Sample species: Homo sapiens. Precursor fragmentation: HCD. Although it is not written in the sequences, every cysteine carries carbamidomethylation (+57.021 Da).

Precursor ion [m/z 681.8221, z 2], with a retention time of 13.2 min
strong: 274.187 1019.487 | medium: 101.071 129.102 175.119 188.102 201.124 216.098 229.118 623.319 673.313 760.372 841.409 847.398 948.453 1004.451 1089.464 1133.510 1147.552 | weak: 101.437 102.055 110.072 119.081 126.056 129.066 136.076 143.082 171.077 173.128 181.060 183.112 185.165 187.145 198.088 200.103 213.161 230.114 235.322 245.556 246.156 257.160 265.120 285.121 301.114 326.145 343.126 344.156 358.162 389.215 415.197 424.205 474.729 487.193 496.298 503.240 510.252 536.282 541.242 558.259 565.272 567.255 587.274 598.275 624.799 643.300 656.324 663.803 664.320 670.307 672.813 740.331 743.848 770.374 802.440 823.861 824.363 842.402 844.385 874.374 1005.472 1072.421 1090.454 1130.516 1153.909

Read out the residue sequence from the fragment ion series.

Precursor record: m/z 681.8221 | charge 2+ | neutral mass 1361.630 Da.

In the y series, reading runs from the C-terminus and begins at water plus a proton (19.018):
y1 175.119: +156.101 = R
y2 274.187: +99.068 = V
y3 389.215: +115.028 = D
y4 536.282: +147.067 = F
y5 623.319: +87.037 = S
y6 760.372: +137.053 = H
y7 847.398: +87.026 = S
y8 948.453: +101.055 = T
y9 1019.487: +71.034 = A
y10 1147.552: +128.065 = Q
Final y -> MH+: 215.08 = a gap that may be N + T, or Q + S (this step gives no order)

With a proton (1.007) as the starting point, the b ladder from the N-terminus reads:
b2 216.098: +215.091 = a gap that may be N + T, or Q + S (this step gives no order)
b3 344.156: +128.058 = Q
b4 415.197: +71.041 = A
b(n) 740.331: +325.134 = unidentified residues
b(n) 1089.464: +349.133 = a gap that may be W + Y (this step gives no order)
Subtract the last b ion from the whole peptide (MH+, less water): 255.16 = a gap that may be R + V (this step gives no order)

The steps fix {215.091}QATSHSFDVR, where a mass stands for residues that they leave open.

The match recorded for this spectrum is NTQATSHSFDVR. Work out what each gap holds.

215.091: NT, 215.091 by calculation
Total: 1361.632 Da calculated, 1361.630 Da from the precursor.

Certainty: 99%
Marked peaks: 101.071 = immonium Q, 110.072 = immonium H, 175.119 = y1, 188.102 = a2, 198.088 = b2-18, 200.103 = int(QA), 216.098 = b2, 230.114 = int(TQ), 257.160 = y2-17, 274.187 = y2, 326.145 = b3-18, 344.156 = b3, 389.215 = y3, 415.197 = b4, 424.205 = y7^2+, 474.729 = y8^2+, 487.193 = int(HSFD), 510.252 = y9^2+, 536.282 = y4, 565.272 = y10-18^2+, 623.319 = y5, 624.799 = y11^2+, 672.813 = precursor-18^2+, 673.313 = precursor-17^2+, 740.331 = b7, 760.372 = y6, 847.398 = y7, 948.453 = y8, 1019.487 = y9, 1072.421 = b10-17, 1089.464 = b10, 1130.516 = y10-17, 1147.552 = y10
Probable second peptide in the scan: VEEYANCHLAR, 2+, precursor 681.32. Ions: 229.118 = b2, 246.156 = y2, 358.162 = b3, 496.298 = y4, 770.374 = y6, 841.409 = y7, 1133.510 = y9